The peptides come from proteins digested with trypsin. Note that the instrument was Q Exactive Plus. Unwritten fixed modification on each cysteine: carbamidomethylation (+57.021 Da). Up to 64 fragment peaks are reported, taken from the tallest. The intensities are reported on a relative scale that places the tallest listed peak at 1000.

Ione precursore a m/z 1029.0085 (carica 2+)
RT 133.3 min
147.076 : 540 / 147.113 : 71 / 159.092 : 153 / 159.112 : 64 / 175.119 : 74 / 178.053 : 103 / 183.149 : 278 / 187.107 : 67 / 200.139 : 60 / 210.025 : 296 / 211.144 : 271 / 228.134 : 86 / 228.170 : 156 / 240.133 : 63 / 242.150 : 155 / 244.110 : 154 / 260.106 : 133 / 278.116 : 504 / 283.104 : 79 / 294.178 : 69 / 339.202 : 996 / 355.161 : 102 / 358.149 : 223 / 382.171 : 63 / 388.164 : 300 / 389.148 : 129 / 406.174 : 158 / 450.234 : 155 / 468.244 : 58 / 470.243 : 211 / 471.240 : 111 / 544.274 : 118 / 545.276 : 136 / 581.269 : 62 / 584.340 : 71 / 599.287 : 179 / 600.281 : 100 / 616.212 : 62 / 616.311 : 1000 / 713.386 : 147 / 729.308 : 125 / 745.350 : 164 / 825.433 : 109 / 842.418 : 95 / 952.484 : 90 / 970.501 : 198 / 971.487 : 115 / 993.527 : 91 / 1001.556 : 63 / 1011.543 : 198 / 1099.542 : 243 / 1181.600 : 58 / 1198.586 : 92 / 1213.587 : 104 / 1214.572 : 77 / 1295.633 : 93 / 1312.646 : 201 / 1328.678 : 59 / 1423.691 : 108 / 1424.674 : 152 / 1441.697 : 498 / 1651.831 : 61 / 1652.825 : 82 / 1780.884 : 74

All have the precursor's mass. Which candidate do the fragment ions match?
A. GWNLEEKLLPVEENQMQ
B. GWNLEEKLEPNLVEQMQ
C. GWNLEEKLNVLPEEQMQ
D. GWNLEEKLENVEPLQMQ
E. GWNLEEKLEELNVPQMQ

D (GWNLEEKLENVEPLQMQ). Matched b and y ions by option: 11 for A, 12 for B, 11 for C, 17 for D and 12 for E.

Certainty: 99%
What each peak is:
mz,ion
147.076,y(1)
278.116,y(2)
406.174,y(3)
616.311,y(5)
745.350,y(6)
1328.678,y(11)
244.110,b(2)
358.149,b(3)
471.240,b(4)
600.281,b(5)
729.308,b(6)
970.501,b(8)
1099.542,b(9)
1213.587,b(10)
1312.646,b(11)
1441.697,b(12)
1651.831,b(14)
260.106,y(2)-H2O
388.164,y(3)-H2O
389.148,y(3)-NH3
599.287,y(5)-NH3
952.484,b(8)-H2O
1295.633,b(11)-NH3
1423.691,b(12)-H2O
1424.674,b(12)-NH3
183.149,internal-PL-CO
200.139,internal-NL-CO
211.144,internal-PL
228.134,internal-NL
242.150,internal-LQ
339.202,internal-PLQ
468.244,internal-EPLQ
470.243,internal-PLQM
159.092,W immonium
1652.825,b(14) isotope